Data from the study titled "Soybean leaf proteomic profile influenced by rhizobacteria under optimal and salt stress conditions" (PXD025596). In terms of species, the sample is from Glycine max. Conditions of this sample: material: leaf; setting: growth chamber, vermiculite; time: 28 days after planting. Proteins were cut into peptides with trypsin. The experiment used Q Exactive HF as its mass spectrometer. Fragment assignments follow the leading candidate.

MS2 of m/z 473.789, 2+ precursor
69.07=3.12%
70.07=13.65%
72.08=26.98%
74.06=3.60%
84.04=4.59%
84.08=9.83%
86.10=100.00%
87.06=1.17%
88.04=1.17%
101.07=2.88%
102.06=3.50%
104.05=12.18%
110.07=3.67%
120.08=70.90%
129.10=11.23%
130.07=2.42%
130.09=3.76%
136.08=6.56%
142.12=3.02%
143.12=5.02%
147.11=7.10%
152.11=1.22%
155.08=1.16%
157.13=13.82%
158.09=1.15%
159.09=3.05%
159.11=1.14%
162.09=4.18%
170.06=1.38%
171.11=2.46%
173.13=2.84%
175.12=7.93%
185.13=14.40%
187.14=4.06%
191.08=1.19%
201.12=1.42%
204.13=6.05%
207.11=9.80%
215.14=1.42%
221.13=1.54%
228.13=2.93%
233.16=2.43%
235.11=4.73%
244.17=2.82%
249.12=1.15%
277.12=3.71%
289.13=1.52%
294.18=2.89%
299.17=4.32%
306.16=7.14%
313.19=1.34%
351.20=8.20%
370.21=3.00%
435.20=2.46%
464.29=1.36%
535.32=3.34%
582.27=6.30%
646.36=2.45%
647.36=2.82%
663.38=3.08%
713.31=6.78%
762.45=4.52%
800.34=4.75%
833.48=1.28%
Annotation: 147.11 (y1 +K) | 204.13 (y2 +G) | 351.20 (y3 +F) | 464.29 (y4 +L) | 535.32 (y5 +A) | 663.38 (y6 +Q) | 762.45 (y7 +V) | 833.48 (y8 +A) | 185.13 (b2 +IA) | 129.10 (y1-H2O) | 130.09 (y1-NH3) | 646.36 (y6-NH3) | 157.13 (a2) | 143.12 (int(AV-CO)) | 171.11 (int(AV)) | 228.13 (int(VQ)) | 299.17 (int(AVQ)) | 313.19 (int(QAL)) | 370.21 (int(AVQA)) | 72.08 (immonium V) | 84.04 (immonium Q-NH3) | 84.08 (immonium K-NH3) | 86.10 (immonium L/I) | 101.07 (immonium Q) | 120.08 (immonium F)
Sequence: IAVQALFGK (0.99)
Calculated monoisotopic mass: 945.5648 Da
Matched intensity: 68%
Bonds covered: 8 of 8
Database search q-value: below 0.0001
Order not shown by the fragments: none
Probable co-eluting peptide: FSMFEMR (2+, m/z 474.21): 175.12 (y1) | 235.11 (b2) | 306.16 (y2) | 435.20 (y3) | 582.27 (y4) | 713.31 (y5) | 800.34 (y6)